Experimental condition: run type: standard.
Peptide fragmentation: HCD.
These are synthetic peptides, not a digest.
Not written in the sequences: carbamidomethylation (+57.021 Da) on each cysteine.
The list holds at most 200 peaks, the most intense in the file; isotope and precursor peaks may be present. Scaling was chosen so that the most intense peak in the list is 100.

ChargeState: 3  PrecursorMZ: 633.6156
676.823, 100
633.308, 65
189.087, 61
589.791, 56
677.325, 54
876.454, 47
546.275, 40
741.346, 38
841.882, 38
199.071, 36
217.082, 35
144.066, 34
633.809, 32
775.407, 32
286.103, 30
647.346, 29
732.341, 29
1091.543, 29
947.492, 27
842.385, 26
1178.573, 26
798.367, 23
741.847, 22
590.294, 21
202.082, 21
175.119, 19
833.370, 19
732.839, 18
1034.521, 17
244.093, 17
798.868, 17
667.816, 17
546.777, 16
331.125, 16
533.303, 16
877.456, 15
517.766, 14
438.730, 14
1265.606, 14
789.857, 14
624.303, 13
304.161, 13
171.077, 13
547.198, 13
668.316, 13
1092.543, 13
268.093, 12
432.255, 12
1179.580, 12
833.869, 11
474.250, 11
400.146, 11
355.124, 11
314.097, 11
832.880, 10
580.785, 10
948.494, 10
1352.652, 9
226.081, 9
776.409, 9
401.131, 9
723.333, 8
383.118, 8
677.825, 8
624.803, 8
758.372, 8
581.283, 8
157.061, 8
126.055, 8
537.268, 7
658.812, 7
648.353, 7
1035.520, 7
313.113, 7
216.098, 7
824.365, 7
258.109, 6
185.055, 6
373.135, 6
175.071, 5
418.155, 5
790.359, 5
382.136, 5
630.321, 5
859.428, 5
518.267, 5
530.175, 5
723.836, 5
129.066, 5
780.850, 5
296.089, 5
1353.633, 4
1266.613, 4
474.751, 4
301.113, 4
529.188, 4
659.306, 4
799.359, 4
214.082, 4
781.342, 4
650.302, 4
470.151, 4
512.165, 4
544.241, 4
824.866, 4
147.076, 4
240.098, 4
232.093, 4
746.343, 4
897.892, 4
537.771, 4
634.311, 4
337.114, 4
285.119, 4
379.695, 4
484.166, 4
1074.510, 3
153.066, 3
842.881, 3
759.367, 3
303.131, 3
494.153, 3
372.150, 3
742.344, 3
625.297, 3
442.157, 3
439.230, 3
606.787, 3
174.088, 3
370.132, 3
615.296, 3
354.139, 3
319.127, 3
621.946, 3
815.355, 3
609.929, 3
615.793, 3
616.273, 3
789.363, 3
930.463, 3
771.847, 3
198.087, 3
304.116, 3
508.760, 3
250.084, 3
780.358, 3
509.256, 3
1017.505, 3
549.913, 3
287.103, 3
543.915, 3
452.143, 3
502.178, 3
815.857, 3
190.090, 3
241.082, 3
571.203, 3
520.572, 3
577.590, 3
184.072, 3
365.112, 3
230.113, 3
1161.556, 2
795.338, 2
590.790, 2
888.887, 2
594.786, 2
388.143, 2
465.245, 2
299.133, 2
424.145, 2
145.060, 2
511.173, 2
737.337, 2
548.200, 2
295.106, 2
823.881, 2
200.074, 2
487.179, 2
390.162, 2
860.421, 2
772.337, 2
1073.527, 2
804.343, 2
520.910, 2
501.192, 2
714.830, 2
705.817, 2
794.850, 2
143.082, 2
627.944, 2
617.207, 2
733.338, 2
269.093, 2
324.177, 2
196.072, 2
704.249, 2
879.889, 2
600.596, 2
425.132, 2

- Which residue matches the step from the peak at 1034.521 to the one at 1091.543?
  The match is glycine (G): gap 57.022, residue mass 57.021.

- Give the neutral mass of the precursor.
  (m/z − 1.00728) × 3 = 1897.825 Da.

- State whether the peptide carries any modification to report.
  No reportable modification.

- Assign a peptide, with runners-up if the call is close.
  DTSNESSSGSATQNTKER
Estimated probability: 99%

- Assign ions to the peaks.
  145.060 = int SG; 147.076 = int SS-28; 157.061 = int SS-18; 174.088 = int SN-28; 175.071 = int SS; 175.119 = y1; 184.072 = int SN-18; 189.087 = a2; 190.090 = a2 isotope; 198.087 = int NT-18; 199.071 = b2-18; 200.074 = b2-18 isotope; 202.082 = int SN; 214.082 = int SSG-18; 216.098 = int NT; 217.082 = b2; 226.081 = int NE-18; 230.113 = int TQ; 232.093 = int SSG; 244.093 = int NE; 285.119 = int TSN-18; 286.103 = b3-18; 303.131 = int TSN; 304.116 = b3; 304.161 = y2; 313.113 = int SNE-18; 319.127 = int SSSG; 324.177 = y5(2+); 331.125 = int SNE; 379.695 = y6-17(2+); 390.162 = a4; 400.146 = b4-18; 401.131 = b4-17; 418.155 = b4; 432.255 = y3; 438.730 = y7(2+); 439.230 = y7(2+) isotope; 465.245 = y8-18(2+); 474.250 = y8(2+); 474.751 = y8(2+) isotope; 508.760 = y9-18(2+); 509.256 = y9-17(2+); 517.766 = y9(2+); 518.267 = y9(2+) isotope; 529.188 = b5-18; 530.175 = b5-17; 533.303 = y4; 537.268 = y10-18(2+); 537.771 = y10-18(2+) isotope; 546.275 = y10(2+); 546.777 = y10(2+) isotope; 547.198 = b5; 548.200 = b5 isotope; 580.785 = y11-18(2+); 581.283 = y11-18(2+) isotope; 589.791 = y11(2+); 590.294 = y11(2+) isotope; 617.207 = b6-17; 624.303 = y12-18(2+); 624.803 = y12-18(2+) isotope; 627.944 = precursor-17(3+); 630.321 = y5-17; 647.346 = y5; 648.353 = y5 isotope; 667.816 = y13-18(2+); 668.316 = y13-18(2+) isotope; 676.823 = y13(2+); 677.325 = y13(2+) isotope; 677.825 = y13(2+) 2nd isotope; 732.341 = y14-18(2+); 732.839 = y14-18(2+) isotope; 733.338 = y14-18(2+) 2nd isotope; 741.346 = y14(2+); 741.847 = y14(2+) isotope; 742.344 = y14(2+) 2nd isotope; 758.372 = y6-17; 775.407 = y6; 776.409 = y6 isotope; 789.363 = y15-18(2+); 789.857 = y15-17(2+); 790.359 = y15-17(2+) isotope; 798.367 = y15(2+); 798.868 = y15(2+) isotope; 832.880 = y16-18(2+); 833.370 = y16-17(2+); 833.869 = y16-17(2+) isotope; 841.882 = y16(2+); 842.385 = y16(2+) isotope; 842.881 = y16(2+) 2nd isotope; 859.428 = y7-17; 876.454 = y7; 877.456 = y7 isotope; 930.463 = y8-17; 947.492 = y8; 948.494 = y8 isotope; 1034.521 = y9; 1035.520 = y9 isotope; 1073.527 = y10-18; 1074.510 = y10-17; 1091.543 = y10; 1092.543 = y10 isotope; 1161.556 = y11-17; 1178.573 = y11; 1179.580 = y11 isotope; 1265.606 = y12; 1266.613 = y12 isotope

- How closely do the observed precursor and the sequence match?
  Calculated m/z: 633.6156; error: 0.0 ppm.

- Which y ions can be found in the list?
  y1, y2, y3, y4, y5, y6, y7, y8, y9, y10, y11, y12, y13, y14, y15 and y16.